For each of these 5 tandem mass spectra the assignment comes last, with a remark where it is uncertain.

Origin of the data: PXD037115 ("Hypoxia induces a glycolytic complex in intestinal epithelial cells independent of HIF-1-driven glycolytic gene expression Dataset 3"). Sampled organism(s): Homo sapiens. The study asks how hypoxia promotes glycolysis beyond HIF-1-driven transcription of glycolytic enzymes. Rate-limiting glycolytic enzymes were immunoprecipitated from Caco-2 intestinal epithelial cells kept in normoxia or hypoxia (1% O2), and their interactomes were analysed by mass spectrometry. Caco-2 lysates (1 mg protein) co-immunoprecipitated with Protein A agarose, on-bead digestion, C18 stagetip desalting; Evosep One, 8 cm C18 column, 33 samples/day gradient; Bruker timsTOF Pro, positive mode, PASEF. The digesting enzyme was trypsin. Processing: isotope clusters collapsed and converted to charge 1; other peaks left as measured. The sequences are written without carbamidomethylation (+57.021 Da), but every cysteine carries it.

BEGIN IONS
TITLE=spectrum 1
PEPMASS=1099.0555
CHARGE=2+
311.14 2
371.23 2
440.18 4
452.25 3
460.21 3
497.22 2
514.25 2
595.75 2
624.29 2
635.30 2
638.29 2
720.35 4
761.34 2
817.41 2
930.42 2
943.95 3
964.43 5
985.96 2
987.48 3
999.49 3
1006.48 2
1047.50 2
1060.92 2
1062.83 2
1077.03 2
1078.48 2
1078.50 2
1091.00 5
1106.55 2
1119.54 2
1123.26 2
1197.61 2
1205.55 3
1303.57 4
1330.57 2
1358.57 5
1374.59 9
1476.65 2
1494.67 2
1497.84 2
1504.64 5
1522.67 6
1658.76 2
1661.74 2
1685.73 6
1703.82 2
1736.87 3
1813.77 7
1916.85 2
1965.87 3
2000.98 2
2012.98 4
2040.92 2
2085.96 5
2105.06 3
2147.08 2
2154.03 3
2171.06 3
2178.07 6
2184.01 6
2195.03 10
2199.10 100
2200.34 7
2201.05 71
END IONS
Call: LAPITSDPTEATAVGAVEASFK with a sodium ion in place of a proton (+21.982 Da); the site is not settled
Assignment confidence: 0.40
Peak annotations: y4 at 452.25, y20 at 2012.98, b7 at 720.35, b8 at 817.41, b10 at 1047.50

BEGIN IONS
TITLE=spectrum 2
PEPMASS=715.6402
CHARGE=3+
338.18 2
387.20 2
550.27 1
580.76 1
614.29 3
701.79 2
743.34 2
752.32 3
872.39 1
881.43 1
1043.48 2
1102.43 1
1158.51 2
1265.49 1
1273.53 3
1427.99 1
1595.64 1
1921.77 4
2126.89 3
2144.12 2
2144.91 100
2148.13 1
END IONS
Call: none found

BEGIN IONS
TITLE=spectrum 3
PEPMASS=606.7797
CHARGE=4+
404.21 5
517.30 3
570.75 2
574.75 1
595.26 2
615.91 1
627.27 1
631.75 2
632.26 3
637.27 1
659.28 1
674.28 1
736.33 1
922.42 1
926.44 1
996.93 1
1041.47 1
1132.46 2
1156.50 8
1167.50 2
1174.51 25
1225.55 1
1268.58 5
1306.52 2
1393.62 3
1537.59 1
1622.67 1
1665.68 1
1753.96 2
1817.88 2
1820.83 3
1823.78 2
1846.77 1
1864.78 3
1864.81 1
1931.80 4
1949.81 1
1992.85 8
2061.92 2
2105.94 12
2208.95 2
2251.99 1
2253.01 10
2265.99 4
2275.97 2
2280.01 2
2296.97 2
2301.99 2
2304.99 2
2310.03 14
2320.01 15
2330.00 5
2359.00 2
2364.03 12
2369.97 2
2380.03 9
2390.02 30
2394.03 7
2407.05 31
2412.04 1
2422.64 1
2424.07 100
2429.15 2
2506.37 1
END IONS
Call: unidentified

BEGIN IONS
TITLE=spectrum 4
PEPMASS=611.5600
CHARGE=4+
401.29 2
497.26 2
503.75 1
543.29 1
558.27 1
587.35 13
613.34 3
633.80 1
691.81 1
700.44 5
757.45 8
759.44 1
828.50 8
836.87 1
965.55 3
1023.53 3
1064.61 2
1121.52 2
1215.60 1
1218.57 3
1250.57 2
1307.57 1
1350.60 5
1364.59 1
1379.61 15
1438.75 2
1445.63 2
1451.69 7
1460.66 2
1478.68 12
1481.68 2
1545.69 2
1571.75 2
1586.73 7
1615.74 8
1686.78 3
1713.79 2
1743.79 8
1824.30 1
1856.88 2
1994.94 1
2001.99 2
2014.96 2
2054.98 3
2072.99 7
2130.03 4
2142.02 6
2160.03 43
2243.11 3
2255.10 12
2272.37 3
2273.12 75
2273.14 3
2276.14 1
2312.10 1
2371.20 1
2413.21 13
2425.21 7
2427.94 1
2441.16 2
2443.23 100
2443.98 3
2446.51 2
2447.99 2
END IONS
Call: AVLSAEQLRDEEVHAGLGELLR + a calcium ion in place of two protons (+37.947 Da) (site open)
Assignment confidence: 0.90
Protein: Serpin H1 (SERPINH1, P50454)
Position in protein: 95-116
Peak annotations: y3 at 401.29, y5 at 587.35, y6 at 700.44, y7 at 757.45, y8 at 828.50, y9 at 965.55, y10 at 1064.61, y17 at 2001.99, y18 at 2072.99, y19 at 2160.03, y20 at 2273.12, b10 at 1121.52, b11 at 1250.57, b12 at 1379.61, b13 at 1478.68, b14 at 1615.74, b15 at 1686.78, b16 at 1743.79, b17 at 1856.88, y18-18 at 2054.98, y19-18 at 2142.02, y20-18 at 2255.10, b13-18 at 1460.66, prec at 2443.23

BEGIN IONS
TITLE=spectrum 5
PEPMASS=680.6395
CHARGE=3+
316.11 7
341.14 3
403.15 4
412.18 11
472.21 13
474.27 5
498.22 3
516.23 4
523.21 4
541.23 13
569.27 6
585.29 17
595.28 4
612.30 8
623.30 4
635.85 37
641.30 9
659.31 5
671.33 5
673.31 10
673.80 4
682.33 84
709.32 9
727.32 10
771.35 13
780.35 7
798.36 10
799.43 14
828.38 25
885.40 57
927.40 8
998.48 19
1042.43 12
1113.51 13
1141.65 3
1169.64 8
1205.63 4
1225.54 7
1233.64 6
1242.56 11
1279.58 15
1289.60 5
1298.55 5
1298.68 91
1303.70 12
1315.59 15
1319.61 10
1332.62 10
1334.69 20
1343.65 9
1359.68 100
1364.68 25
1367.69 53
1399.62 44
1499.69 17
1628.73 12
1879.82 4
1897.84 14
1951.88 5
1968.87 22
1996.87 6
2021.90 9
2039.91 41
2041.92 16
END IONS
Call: AAT[Dehydrated]GEEVSAEDLGGADLHCR
Assignment confidence: 0.50
Not ruled out: AATGE[Dehydrated]EVSAEDLGGADLHCR 0.30; AATGEE[Dehydrated]VSAEDLGGADLHCR 0.05
The doubt is over which residue is modified.
Protein: Methylcrotonoyl-CoA carboxylase beta chain, mitochondrial (MCCC2, Q9HCC0)
Position in protein: 249-268
Peak annotations for the leading candidate: y3 at 472.21, y4 at 585.29, y6 at 771.35, y7 at 828.38, y8 at 885.40, y9 at 998.48, y10 at 1113.51, y11 at 1242.56, y14 at 1499.69, y15 at 1628.73, y18 at 1897.84, y19 at 1968.87, b5 at 412.18, b6 at 541.23, b8 at 727.32, b9 at 798.36, b10 at 927.40, b11 at 1042.43, y18-18 at 1879.82, b6-18 at 523.21, b8-18 at 709.32, b9-18 at 780.35, prec at 2039.91, int(GEE) at 316.11, int(AT[Dehydrated]GE) at 341.14, int(SAED) at 403.15